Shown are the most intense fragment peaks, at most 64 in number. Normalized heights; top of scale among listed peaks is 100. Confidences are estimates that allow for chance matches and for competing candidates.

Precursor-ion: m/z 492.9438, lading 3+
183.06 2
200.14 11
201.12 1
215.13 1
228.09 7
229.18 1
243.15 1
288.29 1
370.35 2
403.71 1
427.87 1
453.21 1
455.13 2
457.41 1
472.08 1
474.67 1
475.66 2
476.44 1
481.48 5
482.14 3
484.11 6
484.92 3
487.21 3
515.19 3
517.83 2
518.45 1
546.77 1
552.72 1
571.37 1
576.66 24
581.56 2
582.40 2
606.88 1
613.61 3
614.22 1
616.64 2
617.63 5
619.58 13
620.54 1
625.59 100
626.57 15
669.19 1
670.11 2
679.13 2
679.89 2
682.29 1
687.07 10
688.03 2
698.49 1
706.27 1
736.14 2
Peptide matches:
1) NISQLDAVHALAPK - 90%
Modifications: none
Chemical formula: C65H109N19O20
Calculated mass: 1475.8096 Da
Precursor error: -0.0 ppm
Source protein: S1 motif domain-containing protein (CHLRE_09g403182v5, A0A2K3DF59)
Protein positions: 1463-1476
Order not shown by the fragments: N1-I2, S3-A12, P13-K14
Ion assignments: 200.14: a2, 228.09: b2, 487.21: p-H2O 3+, 617.63: b12 2+, 625.59: y12 2+

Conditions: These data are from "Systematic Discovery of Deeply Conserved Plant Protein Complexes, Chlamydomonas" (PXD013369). The sample was taken from Chlamydomonas reinhardtii. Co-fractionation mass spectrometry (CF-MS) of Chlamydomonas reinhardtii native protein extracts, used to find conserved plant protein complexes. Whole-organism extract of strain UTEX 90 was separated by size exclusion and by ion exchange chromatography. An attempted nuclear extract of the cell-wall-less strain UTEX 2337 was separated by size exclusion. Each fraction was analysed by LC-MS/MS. Sample details: run type: fraction series; strain: UTEX 2337 (cell wall-less); material: whole cells; extract: nuclear extract (CelLytic PN kit); method: size exclusion fractionation (BioSep-SEC-s4000), Orbitrap Fusion; fraction: 27. The proteins had been digested by trypsin. Fragment masses are of low resolution, good to about 0.5 m/z.